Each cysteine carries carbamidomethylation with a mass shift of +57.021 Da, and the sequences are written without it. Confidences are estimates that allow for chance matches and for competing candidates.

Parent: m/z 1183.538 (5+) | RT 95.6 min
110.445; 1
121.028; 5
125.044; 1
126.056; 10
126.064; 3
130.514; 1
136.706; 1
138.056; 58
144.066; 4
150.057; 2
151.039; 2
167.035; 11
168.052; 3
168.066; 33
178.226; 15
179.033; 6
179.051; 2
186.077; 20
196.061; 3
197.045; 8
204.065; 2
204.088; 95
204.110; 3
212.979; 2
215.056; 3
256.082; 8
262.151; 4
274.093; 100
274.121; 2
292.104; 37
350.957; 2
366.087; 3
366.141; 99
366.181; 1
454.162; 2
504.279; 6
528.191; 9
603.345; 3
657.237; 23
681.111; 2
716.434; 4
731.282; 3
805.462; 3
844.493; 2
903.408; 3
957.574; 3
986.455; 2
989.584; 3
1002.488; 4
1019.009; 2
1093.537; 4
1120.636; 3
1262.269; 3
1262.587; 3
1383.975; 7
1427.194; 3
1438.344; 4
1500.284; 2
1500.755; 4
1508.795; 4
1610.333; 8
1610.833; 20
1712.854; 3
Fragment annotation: 262.151 -> y2 +SR, 504.279 -> y4 +EI, 603.345 -> y5 +V, 716.434 -> y6 +L, 844.493 -> y7 +Q, 957.574 -> y8 +L, 1120.636 -> y9 +Y, 805.462 -> b8, 989.584 -> b10 +LA, 138.056 -> oxonium HexNAc fragment, 144.066 -> oxonium HexNAc fragment, 168.066 -> oxonium HexNAc-2H2O, 186.077 -> oxonium HexNAc-H2O, 204.088 -> oxonium HexNAc, 274.093 -> oxonium NeuAc-H2O, 292.104 -> oxonium NeuAc, 366.141 -> oxonium HexHexNAc, 528.191 -> oxonium Hex2HexNAc, 657.237 -> oxonium HexHexNAcNeuAc, 1508.795 -> Y0^2, 1610.333 -> Y1^2, 1610.833 -> Y1^2 13C
Top candidate: VVHAVEVALATFNAESNGSYLQLVEISR, glycosylated (about 2895 Da of glycan, composition uncertain), taking the precursor as the M+2 isotope peak
ID confidence: strong
Precursor neutral mass: 5912.654 Da

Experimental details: The sample originates from Mus musculus. Experimental condition: strain: MIN6; material: small extracellular vesicles from beta cells. Enzyme: trypsin. Instrument: Orbitrap Fusion Lumos, HCD.